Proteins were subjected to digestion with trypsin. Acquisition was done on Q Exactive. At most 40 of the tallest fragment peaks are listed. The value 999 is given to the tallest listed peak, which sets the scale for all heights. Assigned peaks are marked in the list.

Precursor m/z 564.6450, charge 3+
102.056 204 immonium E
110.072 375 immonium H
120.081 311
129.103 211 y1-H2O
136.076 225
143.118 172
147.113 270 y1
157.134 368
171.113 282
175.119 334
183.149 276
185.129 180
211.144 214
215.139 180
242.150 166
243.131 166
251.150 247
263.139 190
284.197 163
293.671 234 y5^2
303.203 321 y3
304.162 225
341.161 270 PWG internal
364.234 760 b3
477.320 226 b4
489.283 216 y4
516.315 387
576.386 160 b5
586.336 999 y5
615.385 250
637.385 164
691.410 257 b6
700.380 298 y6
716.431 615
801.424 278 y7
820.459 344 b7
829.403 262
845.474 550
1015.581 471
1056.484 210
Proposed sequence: LLHIVDEATNPWGVK
Confidence in the match: confident
Calculated monoisotopic mass: 1690.9043 Da
Error: +5.3 ppm
Matched intensity: 45%
Backbone bonds with an ion: 11 of 14
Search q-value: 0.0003
Order taken from the database: L1-H3, G13-V14